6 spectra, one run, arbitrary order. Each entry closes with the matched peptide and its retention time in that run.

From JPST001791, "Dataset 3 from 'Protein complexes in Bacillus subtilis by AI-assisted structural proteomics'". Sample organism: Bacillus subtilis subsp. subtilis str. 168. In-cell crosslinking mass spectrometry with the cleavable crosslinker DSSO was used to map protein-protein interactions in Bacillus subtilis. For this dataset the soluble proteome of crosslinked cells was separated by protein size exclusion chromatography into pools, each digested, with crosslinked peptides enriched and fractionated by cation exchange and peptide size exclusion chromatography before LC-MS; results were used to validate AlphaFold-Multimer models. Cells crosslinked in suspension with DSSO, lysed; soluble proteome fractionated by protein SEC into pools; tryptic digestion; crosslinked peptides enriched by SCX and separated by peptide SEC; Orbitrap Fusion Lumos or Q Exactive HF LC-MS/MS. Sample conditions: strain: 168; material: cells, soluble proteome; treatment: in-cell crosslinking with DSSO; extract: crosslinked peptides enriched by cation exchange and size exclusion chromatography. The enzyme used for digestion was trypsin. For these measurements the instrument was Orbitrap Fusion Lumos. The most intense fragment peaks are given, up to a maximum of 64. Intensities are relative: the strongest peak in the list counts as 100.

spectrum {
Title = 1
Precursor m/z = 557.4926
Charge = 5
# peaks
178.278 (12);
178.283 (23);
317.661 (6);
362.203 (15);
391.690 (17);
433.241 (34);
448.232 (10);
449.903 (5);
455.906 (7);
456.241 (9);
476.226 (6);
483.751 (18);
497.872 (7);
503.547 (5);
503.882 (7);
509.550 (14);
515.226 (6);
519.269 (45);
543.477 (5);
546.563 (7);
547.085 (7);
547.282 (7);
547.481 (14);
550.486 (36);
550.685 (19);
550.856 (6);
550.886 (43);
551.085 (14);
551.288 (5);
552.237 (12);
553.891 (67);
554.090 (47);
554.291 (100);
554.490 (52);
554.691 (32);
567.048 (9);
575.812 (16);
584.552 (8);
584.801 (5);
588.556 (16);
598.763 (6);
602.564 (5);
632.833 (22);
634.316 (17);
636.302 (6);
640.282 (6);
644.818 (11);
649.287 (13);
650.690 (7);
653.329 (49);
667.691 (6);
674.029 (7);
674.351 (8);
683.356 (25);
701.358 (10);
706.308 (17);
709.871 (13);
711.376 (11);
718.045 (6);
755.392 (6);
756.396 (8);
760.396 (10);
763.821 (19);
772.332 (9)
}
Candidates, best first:
1) M(+15.99)RINHNIAALNTLNRLSSNNSASQK: 99%
Annotated peaks:
m/z 317.661: y6^2+
m/z 362.203: y3
m/z 391.690: b6^2+
m/z 433.241: y4
m/z 448.232: b7^2+
m/z 455.906: b12^3+
m/z 456.241: b12^3+ iso1
m/z 483.751: b8^2+
m/z 519.269: b9^2+
m/z 553.891: p-H2O^5+
m/z 554.090: p-NH3^5+
m/z 554.291: p-NH3^5+ iso1
m/z 554.490: p-NH3^5+ iso2
m/z 554.691: p-NH3^5+ iso3
m/z 575.812: b10^2+
m/z 632.833: b11^2+
m/z 634.316: y6
m/z 644.818: y12-NH3^2+
m/z 653.329: y12^2+
m/z 674.351: b12-H2O^2+
m/z 683.356: b12^2+
m/z 701.358: y13-NH3^2+
m/z 709.871: y13^2+
m/z 755.392: b20^3+
m/z 760.396: y14^2+
Eluted at 31.6 min

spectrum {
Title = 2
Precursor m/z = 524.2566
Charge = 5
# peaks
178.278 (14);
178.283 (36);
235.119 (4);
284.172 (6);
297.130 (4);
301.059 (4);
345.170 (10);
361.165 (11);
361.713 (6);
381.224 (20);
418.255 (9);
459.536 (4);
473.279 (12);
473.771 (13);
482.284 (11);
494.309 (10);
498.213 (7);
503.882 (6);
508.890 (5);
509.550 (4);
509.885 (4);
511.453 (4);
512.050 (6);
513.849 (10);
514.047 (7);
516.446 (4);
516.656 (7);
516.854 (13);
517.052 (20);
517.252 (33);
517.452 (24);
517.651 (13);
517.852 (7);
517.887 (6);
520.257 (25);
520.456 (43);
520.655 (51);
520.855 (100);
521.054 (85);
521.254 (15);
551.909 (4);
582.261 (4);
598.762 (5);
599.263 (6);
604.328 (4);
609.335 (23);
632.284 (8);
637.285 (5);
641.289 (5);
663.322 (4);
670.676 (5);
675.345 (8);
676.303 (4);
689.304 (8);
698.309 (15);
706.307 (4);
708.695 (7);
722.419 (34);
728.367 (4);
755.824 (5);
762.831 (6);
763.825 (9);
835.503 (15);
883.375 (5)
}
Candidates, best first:
1) RGM(+15.99)M(+15.99)TTVHSYTNDQQILDLPHK: 99%
Annotated peaks:
m/z 284.172: y2
m/z 361.165: b3
m/z 361.713: y6^2+
m/z 381.224: y3
m/z 418.255: y7^2+
m/z 473.279: y8-H2O^2+
m/z 473.771: y8-NH3^2+
m/z 482.284: y8^2+
m/z 494.309: y4
m/z 509.550: b13^3+
m/z 509.885: b13^3+ iso1
m/z 511.453: p-CH4SO^5+
m/z 520.655: p-H2O^5+
m/z 520.855: p-NH3^5+
m/z 521.054: p-NH3^5+ iso1
m/z 521.254: p-NH3^5+ iso2
m/z 598.762: b10^2+
m/z 599.263: b10^2+ iso1
m/z 609.335: y5
m/z 706.307: b12^2+
m/z 722.419: y6
m/z 763.825: b13^2+
m/z 835.503: y7
m/z 883.375: b15-NH3^2+
Eluted at 40.3 min

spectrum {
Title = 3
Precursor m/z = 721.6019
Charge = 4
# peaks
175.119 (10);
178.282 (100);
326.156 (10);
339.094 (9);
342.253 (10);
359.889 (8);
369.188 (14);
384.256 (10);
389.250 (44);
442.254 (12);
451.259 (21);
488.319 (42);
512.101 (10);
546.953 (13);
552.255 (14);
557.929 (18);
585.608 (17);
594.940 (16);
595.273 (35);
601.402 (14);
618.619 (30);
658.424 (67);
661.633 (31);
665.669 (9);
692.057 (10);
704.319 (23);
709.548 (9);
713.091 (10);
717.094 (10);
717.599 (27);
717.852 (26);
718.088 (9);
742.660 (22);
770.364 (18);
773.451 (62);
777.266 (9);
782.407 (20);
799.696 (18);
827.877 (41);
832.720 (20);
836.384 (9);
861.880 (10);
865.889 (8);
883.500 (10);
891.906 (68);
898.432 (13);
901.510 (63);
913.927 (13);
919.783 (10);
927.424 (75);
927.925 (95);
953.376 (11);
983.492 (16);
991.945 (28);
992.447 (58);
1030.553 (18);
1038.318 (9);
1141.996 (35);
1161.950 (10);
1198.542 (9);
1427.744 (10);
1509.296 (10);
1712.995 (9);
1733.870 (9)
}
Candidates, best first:
1) RPDHDDLYREELDQAEQDGLVTIR: 99%
Annotated peaks:
m/z 175.119: y1
m/z 369.188: b3
m/z 389.250: y3
m/z 442.254: y8-H2O^2+
m/z 451.259: y8^2+
m/z 488.319: y4
m/z 552.255: b13^3+
m/z 594.940: b14^3+
m/z 595.273: b14^3+ iso1
m/z 601.402: y5
m/z 618.619: b15^3+
m/z 658.424: y6
m/z 661.633: b16^3+
m/z 704.319: b17^3+
m/z 717.094: p-H2O^4+
m/z 742.660: b18^3+
m/z 770.364: b12^2+
m/z 773.451: y7
m/z 827.877: b13^2+
m/z 883.500: y8-H2O
m/z 891.906: b14^2+
m/z 901.510: y8
m/z 927.424: b15^2+
m/z 927.925: b15^2+ iso1
m/z 991.945: b16^2+
m/z 992.447: b16^2+ iso1
m/z 1030.553: y9
m/z 1141.996: b19^2+
m/z 1198.542: b20^2+
Eluted at 57.1 min

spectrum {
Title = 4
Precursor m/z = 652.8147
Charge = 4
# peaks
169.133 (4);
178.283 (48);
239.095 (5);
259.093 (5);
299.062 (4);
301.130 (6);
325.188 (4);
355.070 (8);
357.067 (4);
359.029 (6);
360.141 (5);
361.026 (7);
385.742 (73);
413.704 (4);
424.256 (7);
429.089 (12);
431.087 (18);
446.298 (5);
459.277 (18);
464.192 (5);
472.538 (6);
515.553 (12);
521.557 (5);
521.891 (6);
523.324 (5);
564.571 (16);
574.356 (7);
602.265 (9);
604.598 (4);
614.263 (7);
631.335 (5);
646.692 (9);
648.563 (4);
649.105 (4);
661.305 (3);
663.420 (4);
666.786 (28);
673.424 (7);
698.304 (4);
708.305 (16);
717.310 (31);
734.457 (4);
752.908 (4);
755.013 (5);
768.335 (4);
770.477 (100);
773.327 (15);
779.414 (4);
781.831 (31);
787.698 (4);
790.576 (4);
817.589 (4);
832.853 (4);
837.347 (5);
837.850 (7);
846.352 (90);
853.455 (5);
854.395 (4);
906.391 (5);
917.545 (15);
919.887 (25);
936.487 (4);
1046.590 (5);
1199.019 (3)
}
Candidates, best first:
1) HYYPHGVEYGETEEFPVQVVTK: 99%
Annotated peaks:
m/z 259.093: internal EE
m/z 301.130: b2
m/z 325.188: internal PVQ
m/z 360.141: internal ETE
m/z 385.742: y7^2+
m/z 424.256: internal PVQV
m/z 446.298: y4
m/z 459.277: y8^2+
m/z 464.192: b3
m/z 521.557: b13^3+
m/z 521.891: b13^3+ iso1
m/z 523.324: internal PVQVV
m/z 564.571: b14^3+
m/z 574.356: y5
m/z 602.265: b10^2+
m/z 648.563: p-NH3^4+
m/z 666.786: b11^2+
m/z 673.424: y6
m/z 698.304: b5
m/z 708.305: b12-H2O^2+
m/z 717.310: b12^2+
m/z 770.477: y7
m/z 781.831: b13^2+
m/z 787.698: b20^3+
m/z 837.347: b14-H2O^2+
m/z 837.850: b14-H2O^2+ iso1
m/z 846.352: b14^2+
m/z 854.395: b7
m/z 917.545: y8
m/z 919.887: b15^2+
m/z 1046.590: y9
Eluted at 48.1 min

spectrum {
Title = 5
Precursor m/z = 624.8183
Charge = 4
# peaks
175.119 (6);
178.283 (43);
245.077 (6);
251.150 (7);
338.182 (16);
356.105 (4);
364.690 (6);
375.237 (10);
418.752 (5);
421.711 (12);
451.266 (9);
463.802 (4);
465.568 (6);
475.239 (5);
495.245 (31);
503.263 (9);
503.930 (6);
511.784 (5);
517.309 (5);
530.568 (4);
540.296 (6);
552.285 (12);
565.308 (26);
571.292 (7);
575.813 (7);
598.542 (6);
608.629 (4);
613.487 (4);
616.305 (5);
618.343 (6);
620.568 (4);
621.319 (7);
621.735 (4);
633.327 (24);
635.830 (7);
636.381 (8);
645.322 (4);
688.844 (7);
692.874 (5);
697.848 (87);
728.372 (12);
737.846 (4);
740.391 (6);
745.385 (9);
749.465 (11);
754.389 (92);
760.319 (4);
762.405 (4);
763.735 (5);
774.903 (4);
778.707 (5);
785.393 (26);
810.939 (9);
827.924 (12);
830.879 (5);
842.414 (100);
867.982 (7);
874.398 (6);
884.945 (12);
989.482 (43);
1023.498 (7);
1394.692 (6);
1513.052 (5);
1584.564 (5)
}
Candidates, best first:
1) KHVTVALSGEGADELFGGYNIYR: 99%
Annotated peaks:
m/z 175.119: y1
m/z 245.077: internal DE
m/z 338.182: y2
m/z 364.690: y5^2+
m/z 375.237: b7^2+
m/z 418.752: b8^2+
m/z 421.711: y7^2+
m/z 451.266: y3
m/z 465.568: b14^3+
m/z 495.245: y8^2+
m/z 503.263: b15^3+
m/z 511.784: b10^2+
m/z 540.296: b11^2+
m/z 552.285: b16^3+
m/z 565.308: y4
m/z 571.292: b17^3+
m/z 575.813: b12^2+
m/z 616.305: y10^2+
m/z 633.327: b13^2+
m/z 636.381: b6
m/z 688.844: b14-H2O^2+
m/z 697.848: b14^2+
m/z 728.372: y5
m/z 737.846: y13^2+
m/z 745.385: b15-H2O^2+
m/z 749.465: b7
m/z 754.389: b15^2+
m/z 785.393: y6
m/z 827.924: b16^2+
m/z 830.879: y15^2+
m/z 842.414: y7
m/z 874.398: y16^2+
m/z 884.945: b18^2+
m/z 989.482: y8
m/z 1023.498: b20^2+
m/z 1394.692: b14
Eluted at 57.8 min

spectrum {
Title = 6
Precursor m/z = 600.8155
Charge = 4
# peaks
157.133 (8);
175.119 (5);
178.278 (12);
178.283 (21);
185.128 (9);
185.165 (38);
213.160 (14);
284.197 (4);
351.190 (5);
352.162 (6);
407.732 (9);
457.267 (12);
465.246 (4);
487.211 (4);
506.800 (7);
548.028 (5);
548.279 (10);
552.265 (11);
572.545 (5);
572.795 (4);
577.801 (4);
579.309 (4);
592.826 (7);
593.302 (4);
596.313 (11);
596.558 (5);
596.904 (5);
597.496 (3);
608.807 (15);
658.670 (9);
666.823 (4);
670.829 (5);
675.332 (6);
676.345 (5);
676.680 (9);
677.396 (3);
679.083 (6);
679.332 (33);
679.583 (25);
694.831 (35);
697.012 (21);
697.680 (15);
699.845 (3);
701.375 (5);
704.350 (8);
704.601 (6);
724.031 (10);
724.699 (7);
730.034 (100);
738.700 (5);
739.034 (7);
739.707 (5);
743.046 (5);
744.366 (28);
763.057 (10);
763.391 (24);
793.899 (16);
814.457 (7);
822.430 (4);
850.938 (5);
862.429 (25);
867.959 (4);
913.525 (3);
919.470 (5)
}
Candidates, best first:
1) LVVDHLHVVGDIYDRGPQPDR: 99%
Annotated peaks:
m/z 175.119: y1
m/z 185.165: a2
m/z 213.160: b2
m/z 352.162: internal VDH
m/z 407.732: b7^2+
m/z 457.267: b8^2+
m/z 465.246: internal VDHL
m/z 506.800: b9^2+
m/z 548.279: internal IYDR
m/z 552.265: y9^2+
m/z 572.545: y20^4+
m/z 572.795: y20^4+ iso1
m/z 592.826: b11^2+
m/z 596.313: p-H2O^4+
m/z 596.558: p-NH3^4+
m/z 608.807: y10^2+
m/z 658.670: y17^3+
m/z 677.396: b6
m/z 694.831: y12^2+
m/z 697.012: y18^3+
m/z 730.034: y19^3+
m/z 744.366: y13^2+
m/z 763.057: y20^3+
m/z 763.391: y20^3+ iso1
m/z 793.899: y14^2+
m/z 814.457: b7
m/z 862.429: y15^2+
m/z 913.525: b8
Eluted at 44.4 min